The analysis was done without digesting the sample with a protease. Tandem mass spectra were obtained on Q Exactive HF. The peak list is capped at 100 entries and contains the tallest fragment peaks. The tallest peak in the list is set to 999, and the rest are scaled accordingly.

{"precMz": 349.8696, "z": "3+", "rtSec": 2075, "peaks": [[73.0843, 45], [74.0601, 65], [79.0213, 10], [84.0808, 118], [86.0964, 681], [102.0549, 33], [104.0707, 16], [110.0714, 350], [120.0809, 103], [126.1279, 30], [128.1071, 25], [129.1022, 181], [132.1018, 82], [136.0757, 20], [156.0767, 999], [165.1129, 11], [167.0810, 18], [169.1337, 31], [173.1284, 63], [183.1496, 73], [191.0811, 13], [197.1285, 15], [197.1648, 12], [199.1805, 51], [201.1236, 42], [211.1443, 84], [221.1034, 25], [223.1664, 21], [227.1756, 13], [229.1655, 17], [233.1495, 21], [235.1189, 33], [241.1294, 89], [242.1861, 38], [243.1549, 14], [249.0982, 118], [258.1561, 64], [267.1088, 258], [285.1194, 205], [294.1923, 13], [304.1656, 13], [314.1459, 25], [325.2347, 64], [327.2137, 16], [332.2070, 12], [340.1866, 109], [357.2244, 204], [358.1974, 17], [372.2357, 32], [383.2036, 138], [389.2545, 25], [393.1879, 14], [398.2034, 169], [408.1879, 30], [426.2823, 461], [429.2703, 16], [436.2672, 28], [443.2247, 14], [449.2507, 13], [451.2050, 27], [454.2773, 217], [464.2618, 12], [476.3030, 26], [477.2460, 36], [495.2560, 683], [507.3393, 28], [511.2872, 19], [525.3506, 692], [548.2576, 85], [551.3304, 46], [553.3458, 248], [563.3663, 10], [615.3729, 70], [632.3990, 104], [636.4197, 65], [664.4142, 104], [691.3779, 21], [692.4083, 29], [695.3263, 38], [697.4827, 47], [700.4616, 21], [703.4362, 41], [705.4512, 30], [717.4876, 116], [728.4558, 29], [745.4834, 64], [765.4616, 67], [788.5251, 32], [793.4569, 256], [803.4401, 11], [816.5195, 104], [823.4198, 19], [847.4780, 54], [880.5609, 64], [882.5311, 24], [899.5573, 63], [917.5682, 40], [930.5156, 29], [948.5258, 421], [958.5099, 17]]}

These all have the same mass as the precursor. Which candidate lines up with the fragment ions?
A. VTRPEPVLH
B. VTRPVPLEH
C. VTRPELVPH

Option B. b and y ions with a match: 7 for A, 11 for B and 7 for C.

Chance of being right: 99%
Annotated peaks: 74.06: Imm-T | 86.10: Imm-L/I | 102.05: Imm-E | 110.07: Imm-H | 156.08: y1 | 169.13: int(PV-CO) | 173.13: a2 | 183.15: int(PL-CO) | 197.13: int(PV) | 201.12: b2 | 211.14: int(PL) | 258.16: int(TR) | 267.11: y2-H2O | 285.12: y2 | 340.19: int(PLE) | 357.22: b3 | 398.20: y3 | 426.28: a4 | 436.27: b4-H2O | 454.28: b4 | 477.25: y4-H2O | 495.26: y4 | 525.35: a5 | 553.35: b5 | 691.38: y6 | 847.48: y7 | 930.52: y8-H2O | 948.53: y8